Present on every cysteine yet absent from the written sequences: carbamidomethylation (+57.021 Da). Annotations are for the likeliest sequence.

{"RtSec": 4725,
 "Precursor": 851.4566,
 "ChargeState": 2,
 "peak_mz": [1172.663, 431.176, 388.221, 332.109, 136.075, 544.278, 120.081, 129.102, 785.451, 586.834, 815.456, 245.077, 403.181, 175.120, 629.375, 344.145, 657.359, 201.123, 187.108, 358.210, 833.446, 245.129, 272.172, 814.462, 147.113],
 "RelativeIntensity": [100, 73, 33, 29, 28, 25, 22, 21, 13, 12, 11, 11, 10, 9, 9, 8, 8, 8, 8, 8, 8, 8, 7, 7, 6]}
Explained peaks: 120.081 is immonium F, 129.102 is y1-H2O, 147.113 is y1, 187.108 is b2, 245.077 is int. DE, 245.129 is int. PF, 332.109 is int. SDE, 344.145 is int. DEV, 358.210 is int. PFL, 388.221 is y4, 403.181 is a4, 431.176 is b4, 544.278 is int. PFLAD, 586.834 is y11++, 657.359 is int. PFLADL, 815.456 is y8, 1172.663 is y11
Candidate sequences:
  VSDEVPFLADLKPSGK (very likely)
Formula: C77H124N18O25; Intensity explained: 81%; Precursor neutral mass: 1700.899 Da; Order not fixed by the main ion series: V1-S2, D3-E4, P6-L8, A9-K12, P13-G15

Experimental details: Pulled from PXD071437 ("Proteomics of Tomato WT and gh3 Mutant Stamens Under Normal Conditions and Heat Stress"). Sample source (organism): Solanum lycopersicum. Stamens ground, lysed in SDT buffer, FASP tryptic digestion, nano-UPLC coupled to Q Exactive Plus orbitrap mass spectrometer. Sample details: strain: Micro-Tom; material: stamens from 10 mm floral buds. Digestion enzyme: trypsin.